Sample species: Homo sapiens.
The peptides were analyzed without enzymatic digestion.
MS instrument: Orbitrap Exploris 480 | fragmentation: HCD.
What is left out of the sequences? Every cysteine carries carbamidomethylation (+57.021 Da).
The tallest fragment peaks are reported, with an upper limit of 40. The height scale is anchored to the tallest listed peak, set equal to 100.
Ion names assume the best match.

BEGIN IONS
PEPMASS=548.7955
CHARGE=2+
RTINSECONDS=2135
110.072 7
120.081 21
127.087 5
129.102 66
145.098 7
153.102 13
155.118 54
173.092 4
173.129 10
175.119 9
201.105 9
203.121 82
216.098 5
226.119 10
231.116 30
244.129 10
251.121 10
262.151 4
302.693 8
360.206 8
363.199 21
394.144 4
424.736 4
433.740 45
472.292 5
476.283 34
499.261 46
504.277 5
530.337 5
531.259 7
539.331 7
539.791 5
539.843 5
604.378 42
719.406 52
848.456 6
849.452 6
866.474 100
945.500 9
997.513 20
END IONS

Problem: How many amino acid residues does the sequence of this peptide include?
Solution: Residues: 9.

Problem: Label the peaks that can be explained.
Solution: 175.12 (y1 +R) | 262.15 (y2 +S) | 363.20 (y3 +T) | 476.28 (y4 +I) | 604.38 (y5 +K) | 302.69 (y5^2+) | 719.41 (y6 +D) | 360.21 (y6^2+) | 866.47 (y7 +F) | 433.74 (y7^2+) | 997.51 (y8 +M) | 499.26 (y8^2+) | 231.12 (b2 +VM) | 848.46 (y7-18) | 849.45 (y7-17) | 424.74 (y7-18^2+) | 203.12 (a2) | 539.79 (precursor-18^2+) | 244.13 (internal DK) | 394.14 (internal MFD) | 120.08 (imm. F)

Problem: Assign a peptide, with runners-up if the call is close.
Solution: VMFDKITSR, probability 0.99

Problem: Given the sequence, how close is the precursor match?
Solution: Theory gives m/z 548.7946; the error is then +1.6 ppm.

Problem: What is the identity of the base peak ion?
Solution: The ion observed at m/z 866.474 is y7. It represents the last 7 residues (FDKITSR), charge 1+.

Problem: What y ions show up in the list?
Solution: y1, y2, y3, y4, y5, y6, y7 and y8.

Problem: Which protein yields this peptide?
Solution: Ribonucleoside-diphosphate reductase large subunit (RRM1, P23921), residues 13 to 21.